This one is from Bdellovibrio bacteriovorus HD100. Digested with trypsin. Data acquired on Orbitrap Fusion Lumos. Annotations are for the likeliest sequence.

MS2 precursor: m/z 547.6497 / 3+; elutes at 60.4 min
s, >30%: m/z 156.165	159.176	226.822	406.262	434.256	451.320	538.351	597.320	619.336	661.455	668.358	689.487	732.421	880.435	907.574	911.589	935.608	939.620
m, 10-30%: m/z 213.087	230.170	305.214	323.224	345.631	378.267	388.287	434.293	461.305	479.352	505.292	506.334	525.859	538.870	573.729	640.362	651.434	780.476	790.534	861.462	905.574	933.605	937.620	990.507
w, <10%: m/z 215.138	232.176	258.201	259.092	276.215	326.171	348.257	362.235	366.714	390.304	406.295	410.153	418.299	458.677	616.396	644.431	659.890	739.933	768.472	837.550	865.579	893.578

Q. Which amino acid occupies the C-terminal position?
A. K, lysine.

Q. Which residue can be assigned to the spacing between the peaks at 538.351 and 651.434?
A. The separation is 113.083, consistent with leucine or isoleucine (L/I) at residue mass 113.084.

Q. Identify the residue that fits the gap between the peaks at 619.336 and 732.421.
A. The residue matching the gap of 113.085 is leucine or isoleucine (L/I), residue mass 113.084.

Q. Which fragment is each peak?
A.
451.320	y1+ +K[TMTpro]
538.351	y2+ +S
651.434	y3+ +L
780.476	y4+ +E
434.256	b1+ +[TMTpro]-E
505.292	b2+ +A
619.336	b3+ +N
732.421	b4+ +L
861.462	b5+ +E
990.507	b6+ +E
434.293	y1-NH3+
406.262	a1+
305.214	whole tag

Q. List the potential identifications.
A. [TMTpro]-EANLEELSK[TMTpro]
ID confidence: very high, 99%